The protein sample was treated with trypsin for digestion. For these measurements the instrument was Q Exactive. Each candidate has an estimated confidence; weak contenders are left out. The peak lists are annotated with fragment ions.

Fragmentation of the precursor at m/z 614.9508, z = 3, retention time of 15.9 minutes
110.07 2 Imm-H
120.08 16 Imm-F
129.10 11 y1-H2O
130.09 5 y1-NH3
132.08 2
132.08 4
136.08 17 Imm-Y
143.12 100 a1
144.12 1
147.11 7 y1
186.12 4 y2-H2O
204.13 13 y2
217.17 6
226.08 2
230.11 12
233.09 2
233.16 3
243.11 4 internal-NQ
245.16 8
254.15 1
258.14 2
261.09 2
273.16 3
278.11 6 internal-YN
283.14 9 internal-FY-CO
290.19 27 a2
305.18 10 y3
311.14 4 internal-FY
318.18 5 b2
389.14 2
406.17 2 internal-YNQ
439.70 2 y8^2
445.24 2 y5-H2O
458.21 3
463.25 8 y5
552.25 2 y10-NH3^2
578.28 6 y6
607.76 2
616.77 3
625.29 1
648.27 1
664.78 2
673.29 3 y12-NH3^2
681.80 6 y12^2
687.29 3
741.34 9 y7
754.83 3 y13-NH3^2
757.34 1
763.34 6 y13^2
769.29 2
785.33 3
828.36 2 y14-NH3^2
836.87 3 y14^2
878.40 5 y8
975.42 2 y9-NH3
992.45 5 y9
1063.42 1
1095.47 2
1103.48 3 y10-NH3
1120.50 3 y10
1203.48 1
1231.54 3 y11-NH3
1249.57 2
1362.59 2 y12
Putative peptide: (cam)-IFYNQQNHYDGTTGK
Estimated confidence: high, 85%
Next best: anything else [very low, 15%]
PTMs: carbamidomethylation on the N-terminus
Monoisotopic mass: 1841.8333 Da
Precursor error: -1.5 ppm
Intensity explained: 80%
Cleavages seen: 12 of 14
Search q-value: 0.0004
Precursor neutral mass: 1841.831 Da